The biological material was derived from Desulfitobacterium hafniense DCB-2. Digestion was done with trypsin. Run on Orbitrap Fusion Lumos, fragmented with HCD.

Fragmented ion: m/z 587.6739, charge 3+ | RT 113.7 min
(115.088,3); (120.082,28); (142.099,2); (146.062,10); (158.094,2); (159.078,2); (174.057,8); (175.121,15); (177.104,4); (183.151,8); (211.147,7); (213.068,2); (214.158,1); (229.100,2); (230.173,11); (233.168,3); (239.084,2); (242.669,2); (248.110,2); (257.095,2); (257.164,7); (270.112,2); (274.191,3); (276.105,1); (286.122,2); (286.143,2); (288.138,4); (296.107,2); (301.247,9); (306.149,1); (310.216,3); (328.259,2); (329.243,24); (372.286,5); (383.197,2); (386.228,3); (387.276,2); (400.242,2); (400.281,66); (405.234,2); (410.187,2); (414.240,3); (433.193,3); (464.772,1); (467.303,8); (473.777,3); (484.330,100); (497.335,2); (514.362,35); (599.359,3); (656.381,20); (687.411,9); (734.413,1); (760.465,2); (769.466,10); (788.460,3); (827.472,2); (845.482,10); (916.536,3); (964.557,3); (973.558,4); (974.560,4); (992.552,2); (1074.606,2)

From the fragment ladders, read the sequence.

Precursor: m/z 587.6739; charge: 3+; neutral mass: 1760.000 Da.

Series: y; read from: C-terminus; start: water plus a proton (19.018):
y1 175.121: +156.103 = R
y2 274.191: +99.070 = V
y3 387.276: +113.085 = L/I
y4 484.330: +97.054 = P
y5 599.359: +115.029 = D
y6 656.381: +57.022 = G
y7 769.466: +113.085 = L/I
y8 916.536: +147.070 = F
y9 973.558: +57.022 = G
y10 1074.606: +101.048 = T
Whole peptide (MH+) minus the last y ion: 686.40 = a gap, left open

Series: b; read from: N-terminus; start: a proton (1.007):
b1 329.243: +328.236 = V with the terminal +229.16
b2 400.281: +71.038 = A
b3 497.335: +97.054 = P
b4 687.411: +190.076 = W(+3.99)
b5 788.460: +101.049 = T
b6 845.482: +57.022 = G
b7 992.552: +147.070 = F

The peptide [+229.1629]-VAPW[+3.9949]TGFLGDPIVR is the match, with a theoretical mass of 1759.982 Da. Note that the steps do not separate L from I.

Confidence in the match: 90%
Annotation: 484.330 (y4); 400.281 (b2); 120.082 (imm(F)); 329.243 (b1); 656.381 (y6); 175.121 (y1); 230.173 (intact tag); 769.466 (y7); 845.482 (b6); 687.411 (b4); 301.247 (a1); 183.151 (int. PI-CO); 467.303 (y4-NH3); 211.147 (int. PI); 257.164 (y2-NH3); 372.286 (a2); 974.560 (y9 isotope); 973.558 (y9); 288.138 (int. PW[+3.9949]); 274.191 (y2); 788.460 (b5); 599.359 (y5); 916.536 (y8); 964.557 (a7); 310.216 (int. PIV); 992.552 (b7); 270.112 (int. GDP); 1074.606 (y10); 827.472 (b6-H2O); 158.094 (y1-NH3); 159.078 (int. TG); 383.197 (int. LGDP); 286.143 (int. LGD); 242.669 (y4++); 387.276 (y3); 497.335 (b3); 760.465 (a5); 306.149 (int. TGF)